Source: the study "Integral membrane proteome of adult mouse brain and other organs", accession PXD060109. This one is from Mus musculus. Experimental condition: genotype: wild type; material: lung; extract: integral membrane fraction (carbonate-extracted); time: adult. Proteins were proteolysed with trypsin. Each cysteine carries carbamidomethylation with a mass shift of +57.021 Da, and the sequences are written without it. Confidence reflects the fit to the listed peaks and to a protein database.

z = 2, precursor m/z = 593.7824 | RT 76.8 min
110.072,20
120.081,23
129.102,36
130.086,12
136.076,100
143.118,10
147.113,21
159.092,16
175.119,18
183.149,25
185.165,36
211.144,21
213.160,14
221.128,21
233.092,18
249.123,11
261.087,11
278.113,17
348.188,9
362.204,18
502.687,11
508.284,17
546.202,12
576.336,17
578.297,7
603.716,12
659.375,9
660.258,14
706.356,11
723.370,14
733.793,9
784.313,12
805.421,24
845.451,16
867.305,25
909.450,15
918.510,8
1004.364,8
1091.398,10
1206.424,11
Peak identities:
m/z 147.113: y1+
m/z 362.204: y3+
m/z 576.336: y5+
m/z 723.370: y6+
m/z 909.450: y7+
m/z 278.113: b2+
m/z 129.102: y1-H2O+
m/z 130.086: y1-NH3+
m/z 659.375: y6-CH4SO+
m/z 845.451: y7-CH4SO+
m/z 261.087: b2-NH3+
m/z 136.076: imm Y
m/z 159.092: imm W
Leading candidate: YNWM(+15.99)TLSQK (99%)
Modifications: oxidation on M4; Elemental formula: C53H79N13O16S; Calculated mass: 1185.5488 Da; Precursor mass error: +1.2 ppm; Backbone bonds with an ion: 5 of 8; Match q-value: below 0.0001; Taxon: Mus musculus